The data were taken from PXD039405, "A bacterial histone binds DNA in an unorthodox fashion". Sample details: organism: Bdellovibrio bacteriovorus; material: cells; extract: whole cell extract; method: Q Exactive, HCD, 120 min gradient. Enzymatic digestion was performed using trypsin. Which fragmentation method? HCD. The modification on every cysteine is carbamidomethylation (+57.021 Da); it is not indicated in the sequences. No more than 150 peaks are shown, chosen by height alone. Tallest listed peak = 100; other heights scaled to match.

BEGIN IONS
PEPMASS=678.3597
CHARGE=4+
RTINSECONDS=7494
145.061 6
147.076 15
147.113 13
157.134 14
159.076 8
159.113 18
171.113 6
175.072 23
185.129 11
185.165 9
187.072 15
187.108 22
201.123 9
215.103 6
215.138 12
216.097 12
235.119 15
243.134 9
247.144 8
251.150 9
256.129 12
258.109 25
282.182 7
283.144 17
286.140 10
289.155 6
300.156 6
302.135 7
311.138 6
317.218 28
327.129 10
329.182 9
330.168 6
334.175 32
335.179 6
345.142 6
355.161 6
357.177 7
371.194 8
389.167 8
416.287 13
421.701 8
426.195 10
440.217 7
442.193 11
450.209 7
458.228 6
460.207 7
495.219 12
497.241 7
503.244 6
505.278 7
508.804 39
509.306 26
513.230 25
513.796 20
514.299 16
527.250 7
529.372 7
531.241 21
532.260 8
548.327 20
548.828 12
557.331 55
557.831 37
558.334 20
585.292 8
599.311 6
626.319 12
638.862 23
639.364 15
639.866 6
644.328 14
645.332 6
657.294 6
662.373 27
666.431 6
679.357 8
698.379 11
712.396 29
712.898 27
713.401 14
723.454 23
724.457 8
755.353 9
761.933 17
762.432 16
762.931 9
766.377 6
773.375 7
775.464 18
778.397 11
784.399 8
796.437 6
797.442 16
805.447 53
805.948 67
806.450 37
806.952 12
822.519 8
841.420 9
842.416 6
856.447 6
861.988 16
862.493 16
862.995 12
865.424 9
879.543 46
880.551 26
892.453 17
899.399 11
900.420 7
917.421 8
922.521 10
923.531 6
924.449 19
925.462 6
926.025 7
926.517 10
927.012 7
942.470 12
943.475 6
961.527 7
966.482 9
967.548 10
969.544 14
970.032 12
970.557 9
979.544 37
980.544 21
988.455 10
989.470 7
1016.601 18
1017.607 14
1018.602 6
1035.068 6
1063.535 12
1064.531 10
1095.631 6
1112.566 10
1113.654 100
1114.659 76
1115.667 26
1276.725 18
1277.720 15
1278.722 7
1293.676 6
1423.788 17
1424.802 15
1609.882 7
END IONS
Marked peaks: SG internal at 145.061 | a2 at 147.076 | y1 at 147.113 | AL-CO internal at 157.134 | DA-CO internal at 159.076 | y3++ at 159.113 | GL internal at 171.113 | b2 at 175.072 | AL internal at 185.129 | DA internal at 187.072 | SV internal at 187.108 | IS internal at 201.123 | VD internal at 215.103 | LE-CO internal at 215.138 | SGA internal at 216.097 | PH internal at 235.119 | LE internal at 243.134 | VF internal at 247.144 | HL internal at 251.150 | b3-H2O at 256.129 | DAA internal at 258.109 | FY-CO internal at 283.144 | VDA internal at 286.140 | SVD internal at 302.135 | FY internal at 311.138 | y3 at 317.218 | SGAI internal at 329.182 | LES internal at 330.168 | SVF internal at 334.175 | SVF internal isotope at 335.179 | ESGA internal at 345.142 | VDAA internal at 357.177 | DAAL internal at 371.194 | b4 at 389.167 | y4 at 416.287 | b5-H2O at 442.193 | b5 at 460.207 | SVFY internal at 497.241 | a6 at 503.244 | y10++ at 508.804 | y10++ isotope at 509.306 | b6-H2O at 513.230 | y5 at 529.372 | b6 at 531.241 | y11++ at 557.331 | y11++ isotope at 557.831 | y11++ 2nd isotope at 558.334 | PHGVGH internal at 585.292 | b7-H2O at 626.319 | y12++ at 638.862 | y12++ isotope at 639.364 | y12++ 2nd isotope at 639.866 | b7 at 644.328 | b7 isotope at 645.332 | y6 at 666.431 | y13++ at 712.396 | y13++ isotope at 712.898 | y13++ 2nd isotope at 713.401 | y7 at 723.454 | y7 isotope at 724.457 | b8-H2O at 755.353 | y14++ at 761.933 | y14++ isotope at 762.432 | y14++ 2nd isotope at 762.931 | b8 at 773.375 | y15-H2O++ at 796.437 | y15++ at 805.447 | y15++ isotope at 805.948 | y15++ 2nd isotope at 806.450 | y15++ 3rd isotope at 806.952 | y8 at 822.519 | y16++ at 861.988 | y16++ isotope at 862.493 | y16++ 2nd isotope at 862.995 | y9 at 879.543 | y9 isotope at 880.551 | b10 at 917.421 | y18++ at 926.025 | y19++ at 969.544 | b11 at 988.455 | y10 at 1016.601 | y10 isotope at 1017.607 | y10 2nd isotope at 1018.602 | y11 at 1113.654 | y11 isotope at 1114.659 | y11 2nd isotope at 1115.667 | y12 at 1276.725 | y12 isotope at 1277.720 | y12 2nd isotope at 1278.722 | y13 at 1423.788 | y13 isotope at 1424.802 | y15 at 1609.882
Best match: SSVDAALESGAISVFYPHGVGHLVGLK
Reliability: 99%
PTMs: none | Mass error: -1.1 ppm | Explained intensity: 73% | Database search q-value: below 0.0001 | Protein: Xaa-Pro aminopeptidase (B9G79_11905, A0A1Z3N9S9) | Protein positions: 304-330 | Protein's organism: Bdellovibrio bacteriovorus | Measured neutral mass: 2709.410 Da | Order taken from the database: V3-D4, G25-L26